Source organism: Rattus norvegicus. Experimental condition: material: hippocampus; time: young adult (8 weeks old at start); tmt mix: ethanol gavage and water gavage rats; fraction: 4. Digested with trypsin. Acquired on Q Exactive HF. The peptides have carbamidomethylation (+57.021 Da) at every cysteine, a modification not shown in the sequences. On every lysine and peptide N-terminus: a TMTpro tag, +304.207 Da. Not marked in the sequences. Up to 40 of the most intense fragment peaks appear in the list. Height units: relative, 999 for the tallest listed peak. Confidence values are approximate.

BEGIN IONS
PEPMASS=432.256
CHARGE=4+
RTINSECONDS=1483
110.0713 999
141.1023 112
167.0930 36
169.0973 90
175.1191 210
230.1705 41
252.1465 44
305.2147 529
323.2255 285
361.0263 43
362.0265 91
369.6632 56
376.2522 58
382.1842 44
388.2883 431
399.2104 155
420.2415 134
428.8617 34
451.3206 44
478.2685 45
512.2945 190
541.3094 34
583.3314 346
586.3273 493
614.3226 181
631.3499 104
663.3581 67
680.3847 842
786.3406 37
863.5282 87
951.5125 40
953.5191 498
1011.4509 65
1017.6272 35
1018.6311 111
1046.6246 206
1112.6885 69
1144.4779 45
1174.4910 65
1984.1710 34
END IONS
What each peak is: 175.1191 y1; 399.2104 y3; 512.2945 y4; 583.3314 y5; 680.3847 y6; 1112.6885 y7; 420.2415 b1; 614.3226 b3; 1046.6246 b4; 382.1842 y3-NH3; 663.3581 y6-NH3; 586.3273 a3; 1018.6311 a4; 141.1023 PA-CO internal; 169.0973 PA internal; 110.0713 imm H; 305.2147 intact tag
Assignment: DGHKPAISHR
How sure: firm
Modified residues: only the fixed ones
Formula: C63[13C]14H126N20[15N]4O20
Theoretical neutral mass: 1724.9931 Da
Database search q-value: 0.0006
Species: Rattus norvegicus
Precursor neutral mass: 1724.995 Da
Residues whose order the peaks leave open: G2-H3, S8-H9